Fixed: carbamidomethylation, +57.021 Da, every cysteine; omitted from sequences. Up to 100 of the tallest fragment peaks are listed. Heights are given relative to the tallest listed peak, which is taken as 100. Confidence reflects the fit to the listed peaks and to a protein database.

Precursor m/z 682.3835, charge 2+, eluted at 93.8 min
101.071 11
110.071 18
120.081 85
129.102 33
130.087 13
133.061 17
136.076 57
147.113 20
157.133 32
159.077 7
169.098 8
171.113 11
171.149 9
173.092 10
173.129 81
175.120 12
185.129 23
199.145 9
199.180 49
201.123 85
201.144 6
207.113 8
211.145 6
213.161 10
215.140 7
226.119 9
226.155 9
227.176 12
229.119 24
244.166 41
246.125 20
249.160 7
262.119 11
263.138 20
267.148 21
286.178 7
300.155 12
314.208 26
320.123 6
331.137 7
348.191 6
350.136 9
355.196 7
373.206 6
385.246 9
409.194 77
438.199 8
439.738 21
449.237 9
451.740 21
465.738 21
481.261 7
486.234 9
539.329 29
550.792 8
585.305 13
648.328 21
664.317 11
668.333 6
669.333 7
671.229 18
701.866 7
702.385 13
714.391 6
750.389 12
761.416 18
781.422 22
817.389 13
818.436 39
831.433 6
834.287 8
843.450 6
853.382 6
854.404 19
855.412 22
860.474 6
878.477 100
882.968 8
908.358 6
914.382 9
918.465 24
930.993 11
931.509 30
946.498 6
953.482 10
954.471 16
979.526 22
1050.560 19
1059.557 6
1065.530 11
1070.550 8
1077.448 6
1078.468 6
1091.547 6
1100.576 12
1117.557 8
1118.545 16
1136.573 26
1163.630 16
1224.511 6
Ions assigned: 147.113 [y1], 781.422 [y6], 878.477 [y7], 439.738 [y7²⁺], 979.526 [y8], 1050.560 [y9], 1163.630 [y10], 201.123 [b2], 314.208 [b3], 385.246 [b4], 843.450 [b8], 129.102 [y1-H2O], 130.087 [y1-NH3], 481.261 [y8-H2O²⁺], 173.129 [a2], 286.178 [int. LAT], 486.234 [int. PPYQ], 585.305 [int. PPYQV], 101.071 [immonium Q], 120.081 [immonium F], 136.076 [immonium Y]
Candidate sequences:
- TVLATPPYQVFK	very strong
Modifications: none | Chemical formula: C66H102N14O17 | Error: -1.7 ppm | Cleavages seen: 7 of 11 | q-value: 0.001 | Termini: one end was not made by the enzyme | Order not fixed by the main ion series: T1-V2, P7-Y8, Q9-F11

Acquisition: Digestion enzyme: trypsin. Dissociation method: HCD.